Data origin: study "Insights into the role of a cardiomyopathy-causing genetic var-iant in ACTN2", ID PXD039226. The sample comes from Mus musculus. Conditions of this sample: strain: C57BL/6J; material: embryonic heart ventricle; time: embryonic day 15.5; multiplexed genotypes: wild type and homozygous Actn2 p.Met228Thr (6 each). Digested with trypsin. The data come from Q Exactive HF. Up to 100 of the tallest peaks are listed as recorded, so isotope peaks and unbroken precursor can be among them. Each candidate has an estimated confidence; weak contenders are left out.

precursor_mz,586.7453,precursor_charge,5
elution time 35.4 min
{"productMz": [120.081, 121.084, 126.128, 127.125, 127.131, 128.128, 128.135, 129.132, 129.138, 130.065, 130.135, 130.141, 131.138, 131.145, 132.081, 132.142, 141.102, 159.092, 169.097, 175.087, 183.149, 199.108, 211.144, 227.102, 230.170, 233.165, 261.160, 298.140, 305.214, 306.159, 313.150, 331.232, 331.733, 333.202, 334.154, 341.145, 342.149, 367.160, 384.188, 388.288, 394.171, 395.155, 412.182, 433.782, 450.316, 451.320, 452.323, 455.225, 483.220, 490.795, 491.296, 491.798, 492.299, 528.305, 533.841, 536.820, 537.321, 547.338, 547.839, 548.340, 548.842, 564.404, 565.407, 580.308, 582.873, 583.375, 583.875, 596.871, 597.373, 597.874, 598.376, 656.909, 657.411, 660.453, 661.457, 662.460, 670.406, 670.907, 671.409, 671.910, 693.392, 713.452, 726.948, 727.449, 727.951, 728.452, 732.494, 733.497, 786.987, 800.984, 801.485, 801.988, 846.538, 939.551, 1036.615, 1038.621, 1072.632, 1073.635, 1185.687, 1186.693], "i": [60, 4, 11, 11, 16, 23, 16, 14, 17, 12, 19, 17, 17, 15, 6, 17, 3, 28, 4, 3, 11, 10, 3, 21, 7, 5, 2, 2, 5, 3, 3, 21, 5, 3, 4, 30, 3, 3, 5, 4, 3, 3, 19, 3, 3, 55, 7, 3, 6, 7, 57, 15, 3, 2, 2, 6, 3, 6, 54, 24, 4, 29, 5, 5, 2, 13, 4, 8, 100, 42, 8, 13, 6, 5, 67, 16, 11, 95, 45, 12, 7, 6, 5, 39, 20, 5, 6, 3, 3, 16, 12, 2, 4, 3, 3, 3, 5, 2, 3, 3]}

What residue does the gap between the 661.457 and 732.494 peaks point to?
The match is alanine (A): gap 71.037, residue mass 71.037.

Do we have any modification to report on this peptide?
Yes, the peptide is modified: a TMTpro tag on the N-terminus, a TMTpro tag on K1 and a TMTpro tag on K17.

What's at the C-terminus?
K, lysine.

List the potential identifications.
1. (tmtpro)-K(tmtpro)EDLVFIFWAPENAPLK(tmtpro) | secure

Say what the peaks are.
imm. F 120.081 | imm. F iso1 121.084 | reporter 126.128 | reporter 127.125 | reporter 127.131 | reporter 128.128 | reporter 128.135 | reporter 129.132 | reporter 129.138 | reporter 130.135 | reporter 130.141 | reporter 131.138 | reporter 131.145 | reporter 132.142 | int AP-CO 141.102 | imm. W 159.092 | int AP 169.097 | int PL-CO 183.149 | int PE-CO 199.108 | int PL 211.144 | int PE 227.102 | int FI-CO 233.165 | int FI 261.160 | int APE 298.140 | cleaved tag 305.214 | int FW-CO 306.159 | y3²⁺ 331.232 | y3²⁺ iso1 331.733 | int FW 334.154 | int PEN 341.145 | int PEN iso1 342.149 | int APEN 412.182 | b2²⁺ 433.782 | y1 451.320 | y1 iso1 452.323 | b3²⁺ 491.296 | b3²⁺ iso1 491.798 | b3²⁺ iso2 492.299 | y7-NH3²⁺ 528.305 | y7²⁺ 536.820 | y7²⁺ iso1 537.321 | b4²⁺ 547.839 | b4²⁺ iso1 548.340 | b4²⁺ iso2 548.842 | y2 564.404 | y2 iso1 565.407 | b5²⁺ 597.373 | b5²⁺ iso1 597.874 | b5²⁺ iso2 598.376 | y3 661.457 | y3 iso1 662.460 | b6²⁺ 670.907 | b6²⁺ iso1 671.409 | b6²⁺ iso2 671.910 | b7²⁺ 727.449 | b7²⁺ iso1 727.951 | b7²⁺ iso2 728.452 | y4 732.494 | y4 iso1 733.497 | b8²⁺ 800.984 | b8²⁺ iso1 801.485 | b8²⁺ iso2 801.988 | y5 846.538 | y7 1072.632 | y7 iso1 1073.635

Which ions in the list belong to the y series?
y1, y2, y3, y4, y5 and y7.

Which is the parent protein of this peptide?
Cofilin-1 (Cfl1, P18760), residues 96 to 112.

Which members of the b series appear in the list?
b2, b3, b4, b5, b6, b7 and b8.

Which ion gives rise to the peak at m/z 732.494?
The signal at m/z 732.494 corresponds to y4, namely the last 4 residues (APLK), charge 1+.